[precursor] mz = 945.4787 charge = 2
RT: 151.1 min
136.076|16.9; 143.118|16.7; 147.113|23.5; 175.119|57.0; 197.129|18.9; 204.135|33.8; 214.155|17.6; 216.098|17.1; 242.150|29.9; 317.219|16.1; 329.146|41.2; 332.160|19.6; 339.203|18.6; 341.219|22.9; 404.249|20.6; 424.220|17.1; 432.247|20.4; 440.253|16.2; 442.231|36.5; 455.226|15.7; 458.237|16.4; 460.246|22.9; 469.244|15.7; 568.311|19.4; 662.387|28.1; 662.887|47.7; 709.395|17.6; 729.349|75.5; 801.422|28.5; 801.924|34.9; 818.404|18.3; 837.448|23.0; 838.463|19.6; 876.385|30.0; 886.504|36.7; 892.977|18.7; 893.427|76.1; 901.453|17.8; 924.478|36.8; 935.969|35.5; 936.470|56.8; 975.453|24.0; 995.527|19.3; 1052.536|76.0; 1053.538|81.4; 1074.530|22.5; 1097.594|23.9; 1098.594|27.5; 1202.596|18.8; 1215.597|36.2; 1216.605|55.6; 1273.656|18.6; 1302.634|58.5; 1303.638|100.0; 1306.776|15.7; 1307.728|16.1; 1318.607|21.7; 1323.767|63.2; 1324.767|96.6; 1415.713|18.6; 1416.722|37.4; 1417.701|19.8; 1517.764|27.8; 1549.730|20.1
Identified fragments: 175.12 -> y1+ +R; 458.24 -> y4+ +PAD; 729.35 -> y7+ +PSS; 876.39 -> y8+ +M[Oxidation]; 975.45 -> y9+ +V; 1074.53 -> y10+ +V; 1202.60 -> y11+ +Q; 1549.73 -> y14+ +FAE; 242.15 -> b2+ +QL; 341.22 -> b3+ +V; 1097.59 -> b10-CH4SO+; 1415.71 -> b13-NH3+; 214.16 -> a2+; 936.47 -> p-H2O++; 1098.59 -> b10-CH4SO+ M+1
Likeliest peptide: QLVFAEQVVM[Oxidation]PSSPADR
Probability: 98%
Modified residues: oxidation on M10
Formula: C82H132N22O27S
Monoisotopic mass: 1888.9353 Da
Intensity explained: 22%
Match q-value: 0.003
Stretches of unproven order: Q1-L2, F4-E6, P11-S13, P14-D16

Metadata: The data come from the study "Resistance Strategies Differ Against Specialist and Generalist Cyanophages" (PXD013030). Experimental condition: organism: Synechococcus; treatment: cyanophage infection. Protein digestion was performed with trypsin. Recorded with HCD fragmentation (instrument: Q Exactive).